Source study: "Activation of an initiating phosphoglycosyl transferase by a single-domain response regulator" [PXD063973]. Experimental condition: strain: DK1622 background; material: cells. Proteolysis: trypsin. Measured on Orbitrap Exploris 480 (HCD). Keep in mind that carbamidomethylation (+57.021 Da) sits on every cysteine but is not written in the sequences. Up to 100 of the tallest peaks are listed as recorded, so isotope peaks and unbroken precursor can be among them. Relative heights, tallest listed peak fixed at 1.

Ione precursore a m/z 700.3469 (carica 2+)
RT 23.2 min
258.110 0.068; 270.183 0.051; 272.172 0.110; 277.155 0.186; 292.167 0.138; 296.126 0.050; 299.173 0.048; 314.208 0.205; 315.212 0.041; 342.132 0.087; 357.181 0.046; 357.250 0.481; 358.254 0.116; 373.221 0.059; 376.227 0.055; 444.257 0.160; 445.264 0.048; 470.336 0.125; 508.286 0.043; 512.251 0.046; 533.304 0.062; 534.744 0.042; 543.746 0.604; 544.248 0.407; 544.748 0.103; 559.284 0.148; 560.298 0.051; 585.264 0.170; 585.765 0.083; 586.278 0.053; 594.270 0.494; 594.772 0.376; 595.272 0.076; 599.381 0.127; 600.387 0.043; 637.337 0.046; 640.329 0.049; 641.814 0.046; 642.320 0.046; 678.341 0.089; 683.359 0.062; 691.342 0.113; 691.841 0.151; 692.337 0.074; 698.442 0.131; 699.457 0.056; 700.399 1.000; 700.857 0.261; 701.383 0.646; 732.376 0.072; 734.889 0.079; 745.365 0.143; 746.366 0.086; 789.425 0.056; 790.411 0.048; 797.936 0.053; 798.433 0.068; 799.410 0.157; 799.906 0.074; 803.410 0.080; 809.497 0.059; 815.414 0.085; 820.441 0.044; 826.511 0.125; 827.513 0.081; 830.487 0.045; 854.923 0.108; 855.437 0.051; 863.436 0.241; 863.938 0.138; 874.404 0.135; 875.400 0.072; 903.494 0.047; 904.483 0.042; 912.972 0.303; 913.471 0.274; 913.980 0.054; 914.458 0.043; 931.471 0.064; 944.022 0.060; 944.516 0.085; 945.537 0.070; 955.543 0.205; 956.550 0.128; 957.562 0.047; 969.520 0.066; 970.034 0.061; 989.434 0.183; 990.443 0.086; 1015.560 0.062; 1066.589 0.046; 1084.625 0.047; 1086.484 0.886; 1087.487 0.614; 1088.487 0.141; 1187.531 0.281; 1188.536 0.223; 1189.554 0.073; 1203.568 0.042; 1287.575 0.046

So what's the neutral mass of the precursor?
Result 1398.679 Da; calc: (m/z − 1.00728) × 2.

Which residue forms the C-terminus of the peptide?
Arginine [R].

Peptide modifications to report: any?
No.

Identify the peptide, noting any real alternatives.
VLTPDEWDATPR
How sure: 0.99

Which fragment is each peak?
1086.484 is y9+, 1087.487 is y9+ isotope, 543.746 is y9++, 594.270 is y10++, 544.248 is y9++ isotope, 594.772 is y10++ isotope, 1187.531 is y10+, 1188.536 is y10+ isotope, 314.208 is b3+, 989.434 is y8+, 585.264 is y10-H2O++, 444.257 is y4+, 691.841 is parent-H2O++ isotope, 559.284 is y5+, 745.365 is y6+, 1088.487 is y9+ 2nd isotope, 874.404 is y7+, 691.342 is parent-H2O++, 272.172 is y2+, 544.748 is y9++ 2nd isotope, 342.132 is int. PDE, 746.366 is y6+ isotope, 990.443 is y8+ isotope, 585.765 is y10-H2O++ isotope, 595.272 is y10++ 2nd isotope, 692.337 is parent-H2O++ 2nd isotope, 875.400 is y7+ isotope, 373.221 is y3+, 445.264 is y4+ isotope, 534.744 is y9-H2O++, 315.212 is b3+ isotope